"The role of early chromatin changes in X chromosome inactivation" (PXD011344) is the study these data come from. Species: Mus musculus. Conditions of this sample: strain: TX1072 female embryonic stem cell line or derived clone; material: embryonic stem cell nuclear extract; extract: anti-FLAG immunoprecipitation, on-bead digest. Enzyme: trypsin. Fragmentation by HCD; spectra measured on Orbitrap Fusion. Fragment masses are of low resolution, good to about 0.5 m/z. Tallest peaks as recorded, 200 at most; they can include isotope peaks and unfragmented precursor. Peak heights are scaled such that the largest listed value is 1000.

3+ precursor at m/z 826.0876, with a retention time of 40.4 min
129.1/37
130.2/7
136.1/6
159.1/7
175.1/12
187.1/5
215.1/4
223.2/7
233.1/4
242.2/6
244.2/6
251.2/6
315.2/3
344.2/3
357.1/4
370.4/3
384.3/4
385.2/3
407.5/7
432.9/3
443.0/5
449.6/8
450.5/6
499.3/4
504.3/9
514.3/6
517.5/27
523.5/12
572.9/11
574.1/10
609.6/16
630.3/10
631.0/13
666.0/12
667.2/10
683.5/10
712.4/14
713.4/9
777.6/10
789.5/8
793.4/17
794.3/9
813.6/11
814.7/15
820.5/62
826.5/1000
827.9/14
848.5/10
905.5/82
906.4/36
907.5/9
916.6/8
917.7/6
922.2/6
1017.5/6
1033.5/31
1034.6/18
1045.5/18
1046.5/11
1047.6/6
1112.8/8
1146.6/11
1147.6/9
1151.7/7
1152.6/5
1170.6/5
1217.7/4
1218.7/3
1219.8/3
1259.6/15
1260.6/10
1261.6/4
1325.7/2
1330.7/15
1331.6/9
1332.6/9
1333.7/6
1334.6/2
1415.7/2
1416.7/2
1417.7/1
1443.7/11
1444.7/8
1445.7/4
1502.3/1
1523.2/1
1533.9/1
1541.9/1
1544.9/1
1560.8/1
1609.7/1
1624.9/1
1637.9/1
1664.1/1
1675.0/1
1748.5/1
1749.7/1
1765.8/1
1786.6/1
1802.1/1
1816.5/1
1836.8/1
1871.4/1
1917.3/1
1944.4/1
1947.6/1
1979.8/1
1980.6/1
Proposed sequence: RQVQSLTCEVDALKGTNESLER - secure, 99%
Elemental formula: C101H174N32O38S
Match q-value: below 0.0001
Protein's organism: Mus musculus
Order not shown by the fragments: R1-V3, Q4-L6, T16-E18, S19-E21
Fragment annotation: 129.1 is a_1; 175.1 is y_1; 384.3 is b_3; 407.5 is b_7 2+; 504.3 is y_4; 517.5 is y_9 2+; 523.5 is b_9 2+; 572.9 is b_10 2+; 609.6 is y_11 2+; 630.3 is b_11 2+; 666.0 is b_12 2+; 712.4 is b_6; 777.6 is b_14-H2O 2+; 813.6 is b_7; 820.5 is prec-H2O 3+; 848.5 is y_7; 905.5 is y_8; 906.4 is y_8 isotope; 916.6 is b_8; 917.7 is b_8 isotope; 1017.5 is a_9; 1033.5 is y_9; 1034.6 is y_9 isotope; 1045.5 is b_9; 1046.5 is b_9 isotope; 1146.6 is y_10; 1147.6 is y_10 isotope; 1217.7 is y_11; 1218.7 is y_11 isotope; 1259.6 is b_11; 1260.6 is b_11 isotope; 1330.7 is b_12; 1331.6 is b_12 isotope; 1443.7 is b_13; 1444.7 is b_13 isotope; 1560.8 is y_14